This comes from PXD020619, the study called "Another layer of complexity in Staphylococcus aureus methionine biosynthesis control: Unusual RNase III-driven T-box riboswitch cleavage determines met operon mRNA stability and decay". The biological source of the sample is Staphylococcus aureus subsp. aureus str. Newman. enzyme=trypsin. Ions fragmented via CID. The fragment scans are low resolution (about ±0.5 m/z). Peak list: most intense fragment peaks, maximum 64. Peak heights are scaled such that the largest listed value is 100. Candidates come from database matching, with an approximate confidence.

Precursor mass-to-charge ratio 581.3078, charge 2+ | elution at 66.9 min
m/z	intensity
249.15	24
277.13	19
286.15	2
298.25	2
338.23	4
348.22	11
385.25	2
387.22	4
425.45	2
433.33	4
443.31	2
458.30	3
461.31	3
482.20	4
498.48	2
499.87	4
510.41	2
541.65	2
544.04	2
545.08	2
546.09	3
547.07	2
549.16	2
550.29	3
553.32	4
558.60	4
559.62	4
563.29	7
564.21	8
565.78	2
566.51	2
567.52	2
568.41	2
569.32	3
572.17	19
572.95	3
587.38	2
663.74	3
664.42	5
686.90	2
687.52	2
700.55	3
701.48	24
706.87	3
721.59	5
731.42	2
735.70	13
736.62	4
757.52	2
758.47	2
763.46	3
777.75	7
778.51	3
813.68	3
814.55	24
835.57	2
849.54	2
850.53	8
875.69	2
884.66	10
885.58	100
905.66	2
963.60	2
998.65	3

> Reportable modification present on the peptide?
Yes (a heavy SILAC label on K10).

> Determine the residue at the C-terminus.
Lysine, K.

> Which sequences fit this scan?
1. YLALNEATMK[Label:13C(6)15N(2)] (confidence 99%)

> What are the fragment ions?
- 249.15: a2+
- 277.13: b2+
- 348.22: b3+
- 387.22: y3+
- 433.33: a4+
- 458.30: y4+
- 461.31: b4+
- 499.87: y9++
- 569.32: y5-H2O+
- 572.17: precursor-H2O++
- 701.48: y6+
- 814.55: y7+
- 885.58: y8+
- 998.65: y9+

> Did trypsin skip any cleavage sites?
Count: 0.

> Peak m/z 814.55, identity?
The annotation at m/z 814.55 is y7+, which stands for the last 7 residues (LNEATMK), charge 1+.

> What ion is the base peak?
That peak, m/z 885.58, is y8+: the last 8 residues (ALNEATMK), charge 1+.

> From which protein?
NAD kinase (nadK, A6QFL7), residues 118 to 127.